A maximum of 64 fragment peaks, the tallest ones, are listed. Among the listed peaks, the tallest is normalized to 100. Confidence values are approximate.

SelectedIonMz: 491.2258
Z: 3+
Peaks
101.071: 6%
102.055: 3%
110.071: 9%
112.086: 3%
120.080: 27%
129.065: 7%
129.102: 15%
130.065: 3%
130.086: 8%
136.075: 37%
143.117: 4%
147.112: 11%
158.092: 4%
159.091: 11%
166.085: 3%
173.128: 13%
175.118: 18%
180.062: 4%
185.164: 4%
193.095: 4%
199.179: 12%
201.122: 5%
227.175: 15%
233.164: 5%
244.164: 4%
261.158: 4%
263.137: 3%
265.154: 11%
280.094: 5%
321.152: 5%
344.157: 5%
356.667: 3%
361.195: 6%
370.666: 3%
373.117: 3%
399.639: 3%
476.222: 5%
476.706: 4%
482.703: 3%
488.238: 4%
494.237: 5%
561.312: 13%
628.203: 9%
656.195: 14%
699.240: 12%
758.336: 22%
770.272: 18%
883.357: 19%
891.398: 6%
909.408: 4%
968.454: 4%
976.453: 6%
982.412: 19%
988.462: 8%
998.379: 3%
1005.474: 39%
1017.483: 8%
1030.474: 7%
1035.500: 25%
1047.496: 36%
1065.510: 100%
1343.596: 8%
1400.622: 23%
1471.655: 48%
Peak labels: no ion series assigned
Best match: unidentified

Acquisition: Proteolytic enzyme: trypsin. The mass spectrometer used for acquisition was Q Exactive. Charge deconvolution was applied to those fragments whose charge was readable.